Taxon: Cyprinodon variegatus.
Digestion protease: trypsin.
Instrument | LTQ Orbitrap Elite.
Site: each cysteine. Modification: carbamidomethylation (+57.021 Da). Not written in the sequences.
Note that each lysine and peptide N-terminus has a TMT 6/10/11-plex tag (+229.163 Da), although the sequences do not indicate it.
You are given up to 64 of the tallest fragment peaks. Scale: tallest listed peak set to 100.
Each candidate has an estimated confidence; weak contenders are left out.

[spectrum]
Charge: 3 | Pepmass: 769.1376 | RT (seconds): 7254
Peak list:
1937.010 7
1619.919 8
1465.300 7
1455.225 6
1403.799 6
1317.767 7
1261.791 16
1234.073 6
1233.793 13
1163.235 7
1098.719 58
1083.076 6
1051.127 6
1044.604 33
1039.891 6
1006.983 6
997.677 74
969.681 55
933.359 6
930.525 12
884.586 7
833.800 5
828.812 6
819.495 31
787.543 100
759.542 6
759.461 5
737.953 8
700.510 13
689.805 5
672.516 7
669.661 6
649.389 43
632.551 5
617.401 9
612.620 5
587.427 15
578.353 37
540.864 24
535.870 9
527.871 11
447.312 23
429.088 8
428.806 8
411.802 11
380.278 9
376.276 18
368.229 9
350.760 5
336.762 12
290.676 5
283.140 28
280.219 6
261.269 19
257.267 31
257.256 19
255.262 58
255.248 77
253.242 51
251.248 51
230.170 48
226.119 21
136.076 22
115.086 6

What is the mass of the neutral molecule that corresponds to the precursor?
Neutral mass = 3 × (m/z − 1.00728) = 2304.391 Da.

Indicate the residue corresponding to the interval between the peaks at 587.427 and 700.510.
Observed 113.083, residue mass 113.084, matched to leucine or isoleucine (L/I).

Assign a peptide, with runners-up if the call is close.
KLSPITYPQGLAMAK [99%]

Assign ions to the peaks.
376.28 = y1; 447.31 = y2; 578.35 = y3; 649.39 = y4; 819.50 = y6; 1044.60 = y8; 587.43 = b1; 700.51 = b2; 350.76 = b2^2+; 787.54 = b3; 997.68 = b5; 1098.72 = b6; 1261.79 = b7; 930.53 = y7-17; 1403.80 = y11-18; 540.86 = b6-18^2+; 672.52 = a2; 759.54 = a3; 969.68 = a5; 1233.79 = a7; 226.12 = internal PQ; 283.14 = internal PQG; 136.08 = Imm-Y; 230.17 = intact tag

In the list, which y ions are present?
y1, y2, y3, y4, y6 and y8.

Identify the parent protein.
small monomeric GTPase (A0A3Q2DB59), residues 133 to 147; number of other genes with the same peptide: 1.

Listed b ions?
b1, b2, b3, b5, b6 and b7.